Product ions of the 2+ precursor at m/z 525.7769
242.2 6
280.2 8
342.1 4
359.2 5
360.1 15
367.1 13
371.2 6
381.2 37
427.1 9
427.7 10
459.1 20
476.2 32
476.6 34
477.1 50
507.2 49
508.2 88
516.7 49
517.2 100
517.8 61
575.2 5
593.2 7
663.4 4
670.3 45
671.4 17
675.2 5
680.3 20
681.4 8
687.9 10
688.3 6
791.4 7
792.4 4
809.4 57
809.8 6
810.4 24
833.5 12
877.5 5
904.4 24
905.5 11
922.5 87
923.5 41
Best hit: KLESPDYAK
Reliability: 0.99
Alternatives: nothing close
Elemental formula: C47H75N11O16
Explained intensity: 48%
From protein: Putative ATP-dependent RNA helicase YLR419W (YLR419W, Q06698)
Position in protein: 1403-1411
Residues the ladder does not order: P5-D6
Fragment ions:
242.2  b2
371.2  b3
381.2  y3
517.2  precursor-H2O++
575.2  y5-H2O
593.2  y5
663.4  y6-NH3
670.3  b6
671.4  b6 13C
680.3  y6
681.4  y6 13C
791.4  y7-H2O
809.4  y7
833.5  b7
904.4  b8
922.5  y8
923.5  y8 13C

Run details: The sample under study is from Saccharomyces cerevisiae. Sample details: material: Rad3-protein A immunoprecipitate (TFIIH) from whole-cell extract; medium: CSM minus leucine; extract: IgG pull-down, TEV elution, trypsin digest. The enzyme used for digestion was trypsin. The instrument was Orbitrap Eclipse. The fragment scans are low resolution (about ±0.5 m/z).